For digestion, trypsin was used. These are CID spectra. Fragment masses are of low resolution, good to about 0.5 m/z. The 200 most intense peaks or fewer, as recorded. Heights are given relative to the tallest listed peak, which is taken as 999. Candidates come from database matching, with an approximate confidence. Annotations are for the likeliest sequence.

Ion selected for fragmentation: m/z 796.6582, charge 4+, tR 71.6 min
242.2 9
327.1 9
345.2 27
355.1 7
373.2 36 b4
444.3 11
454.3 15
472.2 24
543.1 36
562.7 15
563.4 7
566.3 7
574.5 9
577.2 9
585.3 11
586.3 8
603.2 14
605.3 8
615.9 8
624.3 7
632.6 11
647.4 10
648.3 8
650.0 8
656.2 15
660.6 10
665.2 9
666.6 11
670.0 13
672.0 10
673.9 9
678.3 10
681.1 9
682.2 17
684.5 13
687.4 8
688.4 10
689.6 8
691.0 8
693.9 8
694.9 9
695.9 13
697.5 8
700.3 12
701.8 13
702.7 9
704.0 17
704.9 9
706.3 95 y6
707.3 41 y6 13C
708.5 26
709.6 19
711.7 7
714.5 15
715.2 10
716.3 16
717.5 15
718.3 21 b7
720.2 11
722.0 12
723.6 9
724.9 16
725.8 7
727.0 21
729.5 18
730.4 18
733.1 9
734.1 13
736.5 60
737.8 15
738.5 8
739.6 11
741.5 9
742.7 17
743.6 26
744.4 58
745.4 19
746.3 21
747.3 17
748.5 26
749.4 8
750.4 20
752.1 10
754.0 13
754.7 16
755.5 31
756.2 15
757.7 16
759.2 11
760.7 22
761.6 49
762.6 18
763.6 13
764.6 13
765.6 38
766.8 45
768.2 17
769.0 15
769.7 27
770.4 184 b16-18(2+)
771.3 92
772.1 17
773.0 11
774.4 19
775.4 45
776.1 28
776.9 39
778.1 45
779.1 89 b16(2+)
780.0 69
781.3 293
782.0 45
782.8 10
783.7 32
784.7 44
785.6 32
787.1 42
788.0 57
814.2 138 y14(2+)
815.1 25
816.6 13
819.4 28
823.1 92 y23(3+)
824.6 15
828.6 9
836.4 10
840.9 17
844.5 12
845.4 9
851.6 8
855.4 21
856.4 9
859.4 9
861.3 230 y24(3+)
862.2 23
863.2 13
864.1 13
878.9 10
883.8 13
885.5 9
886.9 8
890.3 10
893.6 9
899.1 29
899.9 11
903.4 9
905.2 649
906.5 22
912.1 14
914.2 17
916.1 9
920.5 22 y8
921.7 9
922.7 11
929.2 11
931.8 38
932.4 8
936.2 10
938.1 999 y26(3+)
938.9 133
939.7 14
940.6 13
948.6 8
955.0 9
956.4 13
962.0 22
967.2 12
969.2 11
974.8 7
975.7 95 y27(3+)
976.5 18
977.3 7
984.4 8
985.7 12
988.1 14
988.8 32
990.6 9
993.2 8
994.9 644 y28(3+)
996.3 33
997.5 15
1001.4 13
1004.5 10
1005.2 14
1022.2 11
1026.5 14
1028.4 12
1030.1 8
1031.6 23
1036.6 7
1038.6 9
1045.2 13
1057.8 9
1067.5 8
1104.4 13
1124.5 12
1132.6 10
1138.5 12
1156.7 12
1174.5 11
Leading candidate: TTGIVMDSGDGVSHTVPIYEGFTLPHAIIR (confidence 99%)
Molecular formula: C142H223N37O44S
Mass error: -1.0 ppm
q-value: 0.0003
Neutral mass: 3182.604 Da